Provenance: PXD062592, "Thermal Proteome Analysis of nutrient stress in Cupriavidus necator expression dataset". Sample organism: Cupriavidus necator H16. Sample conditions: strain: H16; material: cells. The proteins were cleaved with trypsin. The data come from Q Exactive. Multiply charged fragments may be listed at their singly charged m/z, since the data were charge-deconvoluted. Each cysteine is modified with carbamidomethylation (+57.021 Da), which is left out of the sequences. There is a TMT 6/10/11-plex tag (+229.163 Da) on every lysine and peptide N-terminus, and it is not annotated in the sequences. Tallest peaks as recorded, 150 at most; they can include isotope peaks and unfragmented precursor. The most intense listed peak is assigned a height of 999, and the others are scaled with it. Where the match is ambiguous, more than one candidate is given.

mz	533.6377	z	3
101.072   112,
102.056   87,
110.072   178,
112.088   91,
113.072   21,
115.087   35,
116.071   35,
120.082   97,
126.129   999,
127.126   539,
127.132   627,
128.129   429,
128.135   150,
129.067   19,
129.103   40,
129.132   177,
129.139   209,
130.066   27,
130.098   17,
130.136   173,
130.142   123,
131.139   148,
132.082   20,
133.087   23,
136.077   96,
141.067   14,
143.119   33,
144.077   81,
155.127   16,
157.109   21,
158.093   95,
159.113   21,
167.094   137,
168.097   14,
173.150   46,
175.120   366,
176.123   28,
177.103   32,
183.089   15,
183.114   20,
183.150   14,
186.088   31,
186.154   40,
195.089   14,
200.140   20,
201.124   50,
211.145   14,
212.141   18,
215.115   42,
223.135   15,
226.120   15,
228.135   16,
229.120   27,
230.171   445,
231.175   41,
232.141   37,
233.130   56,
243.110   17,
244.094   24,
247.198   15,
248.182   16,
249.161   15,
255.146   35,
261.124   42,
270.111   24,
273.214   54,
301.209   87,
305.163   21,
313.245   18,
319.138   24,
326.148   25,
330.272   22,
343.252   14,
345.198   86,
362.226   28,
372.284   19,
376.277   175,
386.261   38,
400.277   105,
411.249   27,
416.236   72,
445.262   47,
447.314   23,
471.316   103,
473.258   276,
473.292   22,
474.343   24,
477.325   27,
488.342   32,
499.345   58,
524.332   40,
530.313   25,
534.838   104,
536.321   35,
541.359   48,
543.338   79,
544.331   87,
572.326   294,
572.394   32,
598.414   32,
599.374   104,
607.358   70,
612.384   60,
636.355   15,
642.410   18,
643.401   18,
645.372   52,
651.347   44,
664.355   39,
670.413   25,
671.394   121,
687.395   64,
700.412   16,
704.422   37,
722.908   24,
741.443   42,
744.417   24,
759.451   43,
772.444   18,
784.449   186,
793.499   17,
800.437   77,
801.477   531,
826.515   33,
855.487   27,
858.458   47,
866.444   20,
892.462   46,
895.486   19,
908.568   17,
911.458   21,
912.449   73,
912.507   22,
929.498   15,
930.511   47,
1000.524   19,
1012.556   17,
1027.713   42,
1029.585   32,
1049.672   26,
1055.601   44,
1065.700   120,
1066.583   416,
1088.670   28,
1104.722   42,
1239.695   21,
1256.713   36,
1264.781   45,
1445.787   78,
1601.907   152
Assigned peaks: 101.072 = imm Q | 110.072 = imm H | 112.088 = imm R-NH3 | 120.082 = imm F | 126.129 = tag reporter | 127.126 = tag reporter | 127.132 = tag reporter | 128.129 = tag reporter | 128.135 = tag reporter | 129.132 = tag reporter | 129.139 = tag reporter | 130.136 = tag reporter | 130.142 = tag reporter | 131.139 = tag reporter | 157.109 = y1-H2O | 158.093 = y1-NH3 | 175.120 = y1 | 176.123 = y1 iso1 | 230.171 = whole tag | 231.175 = whole tag iso1 | 273.214 = a1 | 301.209 = b1 | 305.163 = y2-NH3 | 372.284 = a2 | 400.277 = b2 | 471.316 = b3 | 536.321 = y4 | 599.374 = b4 | 607.358 = y5 | 670.413 = b5 | 741.443 = b6 | 744.417 = y6 | 855.487 = b8 | 858.458 = y8 | 929.498 = y9
Candidate sequences:
1) AVAQAAGGHATLFR - 0.99
Formula: C68[13C]4H116N21[15N]O19
Precursor mass error: +1.3 ppm
Share of listed intensity explained: 49%
Bond coverage: 10 of 13
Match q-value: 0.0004
Organism: Cupriavidus necator
Residues the ladder does not order: T11-F13